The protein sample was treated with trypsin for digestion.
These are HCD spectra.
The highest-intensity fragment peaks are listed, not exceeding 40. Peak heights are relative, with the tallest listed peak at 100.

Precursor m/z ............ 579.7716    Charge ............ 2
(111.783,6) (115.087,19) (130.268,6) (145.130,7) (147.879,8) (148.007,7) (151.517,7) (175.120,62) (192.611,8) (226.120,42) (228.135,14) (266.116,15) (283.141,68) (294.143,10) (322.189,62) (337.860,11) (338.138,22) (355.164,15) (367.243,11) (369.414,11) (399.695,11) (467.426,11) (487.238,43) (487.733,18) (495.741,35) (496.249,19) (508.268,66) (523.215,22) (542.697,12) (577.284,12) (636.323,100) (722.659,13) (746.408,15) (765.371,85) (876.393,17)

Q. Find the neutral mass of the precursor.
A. Take the m/z, subtract 1.00728, multiply what remains by 2, and you get 1157.529 Da.

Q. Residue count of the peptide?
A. It contains 9 residues.

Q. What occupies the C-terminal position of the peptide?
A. R (arginine).

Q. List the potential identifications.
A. [-17.0265]-QGPQEQWFR, probability 99%

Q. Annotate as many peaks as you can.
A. y1 (175.120) | y2 (322.189) | y3 (508.268) | y4 (636.323) | y5 (765.371) | y7++ (495.741) | b3 (266.116) | b5 (523.215) | y7-NH3++ (487.238) | internal PQ (226.120) | internal GPQ (283.141) | internal PQE (355.164)

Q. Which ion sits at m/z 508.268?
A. m/z 508.268 represents y3, namely the last 3 residues (WFR), charge 1+.